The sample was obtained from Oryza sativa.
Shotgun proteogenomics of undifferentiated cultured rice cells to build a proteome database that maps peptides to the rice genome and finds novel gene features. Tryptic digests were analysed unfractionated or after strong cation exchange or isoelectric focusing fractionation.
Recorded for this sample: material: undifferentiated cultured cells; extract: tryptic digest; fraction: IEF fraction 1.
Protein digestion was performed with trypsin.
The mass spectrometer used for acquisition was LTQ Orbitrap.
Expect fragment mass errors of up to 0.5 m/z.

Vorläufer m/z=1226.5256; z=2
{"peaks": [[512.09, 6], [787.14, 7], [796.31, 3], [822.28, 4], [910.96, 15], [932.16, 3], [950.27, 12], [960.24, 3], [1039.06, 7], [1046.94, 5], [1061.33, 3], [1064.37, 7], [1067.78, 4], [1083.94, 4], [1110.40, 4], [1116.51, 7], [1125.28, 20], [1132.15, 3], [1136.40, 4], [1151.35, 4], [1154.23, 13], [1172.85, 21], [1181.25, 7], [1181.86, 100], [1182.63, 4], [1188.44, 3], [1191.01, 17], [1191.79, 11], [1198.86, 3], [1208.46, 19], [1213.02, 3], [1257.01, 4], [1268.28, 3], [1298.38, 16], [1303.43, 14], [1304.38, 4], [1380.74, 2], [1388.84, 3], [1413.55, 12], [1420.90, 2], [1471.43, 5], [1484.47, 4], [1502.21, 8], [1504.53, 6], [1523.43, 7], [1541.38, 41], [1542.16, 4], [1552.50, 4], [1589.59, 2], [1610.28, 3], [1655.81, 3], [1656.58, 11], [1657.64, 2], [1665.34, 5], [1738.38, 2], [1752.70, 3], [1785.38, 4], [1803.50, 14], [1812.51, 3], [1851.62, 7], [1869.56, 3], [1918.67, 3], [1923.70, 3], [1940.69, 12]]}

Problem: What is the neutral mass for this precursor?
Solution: That works out to 2451.037 Da: (m/z − 1.00728) × 2.

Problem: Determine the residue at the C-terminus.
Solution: A, that is, alanine.

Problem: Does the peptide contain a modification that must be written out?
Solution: Negative.

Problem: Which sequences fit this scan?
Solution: GPLPFAGFYNSFDGADFDDTDLA (confidence 0.99)

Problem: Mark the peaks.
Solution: 512.09 b5; 787.14 b8; 796.31 y7; 910.96 y8; 932.16 b9-H2O; 950.27 b9; 1039.06 y10; 1064.37 b10; 1151.35 b11; 1154.23 y11; 1298.38 b12; 1413.55 b13; 1484.47 y14-H2O; 1523.43 b15-H2O; 1541.38 b15; 1656.58 b16; 1657.64 b16 isotope; 1665.34 y15; 1803.50 b17; 1812.51 y16; 1851.62 y17-H2O; 1869.56 y17; 1918.67 b18; 1940.69 y18